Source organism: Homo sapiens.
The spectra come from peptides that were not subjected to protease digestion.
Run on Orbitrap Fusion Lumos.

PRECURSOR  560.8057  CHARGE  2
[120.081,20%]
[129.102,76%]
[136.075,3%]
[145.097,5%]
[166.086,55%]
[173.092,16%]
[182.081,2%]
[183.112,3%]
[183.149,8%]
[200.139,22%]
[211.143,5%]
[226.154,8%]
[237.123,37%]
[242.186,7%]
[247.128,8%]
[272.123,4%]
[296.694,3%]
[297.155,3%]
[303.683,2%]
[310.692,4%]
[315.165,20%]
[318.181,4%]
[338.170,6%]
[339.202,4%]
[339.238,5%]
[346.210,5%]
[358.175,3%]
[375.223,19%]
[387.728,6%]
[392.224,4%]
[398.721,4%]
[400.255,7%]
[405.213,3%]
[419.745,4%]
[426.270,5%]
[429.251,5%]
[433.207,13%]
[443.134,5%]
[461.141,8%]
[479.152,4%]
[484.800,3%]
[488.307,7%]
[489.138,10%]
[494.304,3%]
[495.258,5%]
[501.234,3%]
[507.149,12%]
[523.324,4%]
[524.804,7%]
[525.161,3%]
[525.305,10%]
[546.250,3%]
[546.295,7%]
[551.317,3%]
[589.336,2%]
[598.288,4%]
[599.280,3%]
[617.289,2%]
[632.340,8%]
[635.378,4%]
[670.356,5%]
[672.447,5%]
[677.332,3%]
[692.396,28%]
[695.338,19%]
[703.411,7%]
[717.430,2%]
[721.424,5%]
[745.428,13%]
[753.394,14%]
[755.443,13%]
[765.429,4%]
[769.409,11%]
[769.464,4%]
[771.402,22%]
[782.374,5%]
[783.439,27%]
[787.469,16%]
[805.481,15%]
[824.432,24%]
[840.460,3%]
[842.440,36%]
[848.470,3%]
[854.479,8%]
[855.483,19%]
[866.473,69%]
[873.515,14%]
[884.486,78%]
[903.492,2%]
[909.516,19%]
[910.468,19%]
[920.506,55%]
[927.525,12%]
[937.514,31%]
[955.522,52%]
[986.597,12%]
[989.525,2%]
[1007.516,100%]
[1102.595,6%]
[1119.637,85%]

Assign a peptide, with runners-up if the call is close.
LPKSPPYTAF
Match confidence: 99%
Other candidates: none

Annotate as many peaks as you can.
imm. F = 120.081; imm. Y = 136.075; TA-28 internal = 145.097; y1 = 166.086; TA internal = 173.092; a2 = 183.149; b2 = 211.143; PK internal = 226.154; y2 = 237.123; b6(2+) = 310.692; y3 = 338.170; b3 = 339.238; PPY internal = 358.175; b7(2+) = 392.224; b4 = 426.270; PYTA internal = 433.207; y9-18(2+) = 495.258; y4 = 501.234; b5 = 523.324; y5 = 598.288; PKSPPY internal = 670.356; y6-18 = 677.332; y6 = 695.338; a7 = 755.443; b7-18 = 765.429; y7 = 782.374; b7 = 783.439; b8-18 = 866.473; b8 = 884.486; y8 = 910.468; a9 = 927.525; b9-18 = 937.514; b9 = 955.522; y9 = 1007.516

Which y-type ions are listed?
y1, y2, y3, y4, y5, y6, y7, y8 and y9.

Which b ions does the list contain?
b2, b3, b4, b5, b6, b7, b8 and b9.

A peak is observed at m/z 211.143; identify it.
Assignment for m/z 211.143: b2, i.e. the first 2 residues (LP), charge 1+.

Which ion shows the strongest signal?
m/z 1007.516 = y9; the last 9 residues (PKSPPYTAF), charge 1+.